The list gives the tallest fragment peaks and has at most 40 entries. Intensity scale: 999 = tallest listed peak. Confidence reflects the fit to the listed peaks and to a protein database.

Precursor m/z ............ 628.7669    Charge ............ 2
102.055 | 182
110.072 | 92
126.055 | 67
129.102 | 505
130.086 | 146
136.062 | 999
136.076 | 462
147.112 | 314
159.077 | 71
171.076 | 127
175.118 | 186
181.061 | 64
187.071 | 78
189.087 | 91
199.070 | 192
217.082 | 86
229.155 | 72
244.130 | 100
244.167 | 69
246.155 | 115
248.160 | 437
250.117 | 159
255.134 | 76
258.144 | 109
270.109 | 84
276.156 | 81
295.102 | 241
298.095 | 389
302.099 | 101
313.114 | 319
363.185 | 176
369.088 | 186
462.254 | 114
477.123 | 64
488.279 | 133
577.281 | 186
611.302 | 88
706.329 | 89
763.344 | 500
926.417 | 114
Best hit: ESNYGDEVDTK
Confidence: very strong, 98%
Molecular formula: C51H77N13O24 | Mass error: -0.9 ppm | Cleavages seen: 7 of 10 | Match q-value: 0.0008 | Neutral mass: 1255.519 Da
What each peak is:
  102.055 a1
  129.102 y1-18
  130.086 y1-17
  136.076 imm Y
  147.112 y1
  189.087 a2
  199.070 b2-18
  217.082 b2
  248.160 y2
  302.099 GDE internal
  313.114 b3-18
  363.185 y3
  462.254 y4
  706.329 y6
  763.344 y7

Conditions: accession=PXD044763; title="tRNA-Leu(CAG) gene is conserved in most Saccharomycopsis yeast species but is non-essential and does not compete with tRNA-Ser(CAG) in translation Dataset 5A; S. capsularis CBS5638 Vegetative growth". Species of origin: Saccharomycopsis capsularis. The study asks whether the tRNA-Leu(CAG) gene retained in Saccharomycopsis yeasts takes part in translation of CUG codons, which are normally read as serine. This dataset holds proteomics of S. capsularis strain CBS5638 grown vegetatively, with peptide fractions and a whole cell lysate analysed to check whether CUG sites are translated as Ser or Leu. Sample conditions: strain: CBS5638; material: cells; time: 3 days (vegetative growth); medium: YPD agar. Proteins were digested with trypsin. For these measurements the instrument was Q Exactive. Fragment m/z values are singly charged equivalents where a charge could be assigned, and as recorded otherwise.